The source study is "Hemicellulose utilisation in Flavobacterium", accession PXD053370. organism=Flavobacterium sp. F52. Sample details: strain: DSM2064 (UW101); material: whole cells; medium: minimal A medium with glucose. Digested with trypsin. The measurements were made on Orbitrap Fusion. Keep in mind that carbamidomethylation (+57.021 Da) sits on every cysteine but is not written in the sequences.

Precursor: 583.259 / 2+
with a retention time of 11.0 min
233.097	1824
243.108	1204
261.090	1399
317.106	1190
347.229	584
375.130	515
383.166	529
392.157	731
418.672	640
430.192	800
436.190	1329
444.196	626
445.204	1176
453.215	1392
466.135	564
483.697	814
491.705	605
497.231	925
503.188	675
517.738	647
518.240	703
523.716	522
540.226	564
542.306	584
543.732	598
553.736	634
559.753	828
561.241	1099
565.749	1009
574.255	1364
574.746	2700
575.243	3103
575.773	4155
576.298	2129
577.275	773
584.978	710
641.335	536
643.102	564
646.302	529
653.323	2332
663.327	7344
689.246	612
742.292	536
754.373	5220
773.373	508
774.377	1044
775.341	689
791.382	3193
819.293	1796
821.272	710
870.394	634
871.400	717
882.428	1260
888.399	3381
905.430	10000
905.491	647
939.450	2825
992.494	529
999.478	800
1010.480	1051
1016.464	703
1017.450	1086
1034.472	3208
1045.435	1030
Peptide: MENQSNDISK, very high
Formula: C45H76N14O20S
Theoretical neutral mass: 1164.5081 Da
Matched intensity: 56%
Bonds covered: 6 of 9
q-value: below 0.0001
Order taken from the database: N6-D7, I8-K10
Marked peaks: a2 (233.097), NQ internal (243.108), b2 (261.090), SND internal (317.106), y3 (347.229), b3 (375.130), SNDI internal (430.192), y8(2+) (453.215), b4 (503.188), y9(2+) (517.738), y9(2+) 13C (518.240), precursor-H2O(2+) (574.255), precursor-NH3(2+) (574.746), precursor-NH3(2+) 13C (575.243), y5 (576.298), y6-NH3 (646.302), y6 (663.327), y7-H2O (773.373), y7 (791.382), b7 (819.293), y8-NH3 (888.399), y8 (905.430), y9-H2O (1016.464), y9-NH3 (1017.450), y9 (1034.472)